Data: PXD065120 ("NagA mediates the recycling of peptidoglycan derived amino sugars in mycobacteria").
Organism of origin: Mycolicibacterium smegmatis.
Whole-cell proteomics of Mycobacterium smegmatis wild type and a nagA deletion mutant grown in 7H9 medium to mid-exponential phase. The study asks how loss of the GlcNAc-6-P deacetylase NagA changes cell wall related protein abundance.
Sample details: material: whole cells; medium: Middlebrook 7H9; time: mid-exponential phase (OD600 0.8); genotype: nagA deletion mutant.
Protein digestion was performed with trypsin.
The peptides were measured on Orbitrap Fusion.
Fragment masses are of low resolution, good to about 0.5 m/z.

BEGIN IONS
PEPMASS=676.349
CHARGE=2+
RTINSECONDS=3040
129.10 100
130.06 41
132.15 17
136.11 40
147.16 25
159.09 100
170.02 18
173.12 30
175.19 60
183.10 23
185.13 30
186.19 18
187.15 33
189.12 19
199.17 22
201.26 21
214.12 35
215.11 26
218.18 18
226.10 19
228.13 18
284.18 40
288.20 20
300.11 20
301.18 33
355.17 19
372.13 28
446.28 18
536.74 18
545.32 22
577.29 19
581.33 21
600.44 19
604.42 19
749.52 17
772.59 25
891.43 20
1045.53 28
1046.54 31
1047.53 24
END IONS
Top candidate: WNAVYHHIAAGL (high)
Molecular formula: C64H90N18O15
Calculated monoisotopic mass: 1350.6833 Da
Bonds covered: 5 of 11
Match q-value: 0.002
Protein match: L-arabinose isomerase (araA, A0QT53)
Location: 490-501
Species: Mycolicibacterium smegmatis
Observed mass: 1350.683 Da
Order taken from the database: W1-N2, V4-H6, H7-A10
What each peak is: 132.15 (y1) | 189.12 (y2) | 581.33 (y6) | 301.18 (b2) | 372.13 (b3) | 284.18 (b2-17) | 355.17 (b3-17) | 891.43 (b7-17) | 136.11 (Y immonium)